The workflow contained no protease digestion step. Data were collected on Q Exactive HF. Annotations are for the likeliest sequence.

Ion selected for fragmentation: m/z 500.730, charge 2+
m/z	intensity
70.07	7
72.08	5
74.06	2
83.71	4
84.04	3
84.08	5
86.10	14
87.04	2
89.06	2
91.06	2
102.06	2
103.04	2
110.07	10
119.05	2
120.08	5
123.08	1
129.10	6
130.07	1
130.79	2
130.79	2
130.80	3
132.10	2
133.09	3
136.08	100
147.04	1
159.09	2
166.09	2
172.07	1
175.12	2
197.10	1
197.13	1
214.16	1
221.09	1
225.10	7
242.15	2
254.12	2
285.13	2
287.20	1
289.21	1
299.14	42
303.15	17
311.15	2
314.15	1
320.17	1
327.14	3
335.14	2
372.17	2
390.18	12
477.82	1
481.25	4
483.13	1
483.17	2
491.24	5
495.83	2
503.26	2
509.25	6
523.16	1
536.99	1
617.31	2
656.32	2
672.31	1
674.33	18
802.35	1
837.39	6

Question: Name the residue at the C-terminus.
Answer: Phenylalanine, i.e. F.

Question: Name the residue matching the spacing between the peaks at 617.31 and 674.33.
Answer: The gap amounts to 57.02; the matching residue is glycine (G) at residue mass 57.02.

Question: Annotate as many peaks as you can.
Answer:
mz,ion
166.09,y1 +F
303.15,y2 +H
390.18,y3 +S
503.26,y4 +I
617.31,y5 +N
674.33,y6 +G
837.39,y7 +Y
327.14,b2 +YY
285.13,y2-H2O
372.17,y3-H2O
656.32,y6-H2O
299.14,a2
172.07,int(GN)
197.10,int(SH-CO)
221.09,int(YG)
225.10,int(SH)
335.14,int(YGN)
86.10,L/I immonium
110.07,H immonium
120.08,F immonium
136.08,Y immonium

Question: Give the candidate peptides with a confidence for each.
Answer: YYGNISHF (0.99)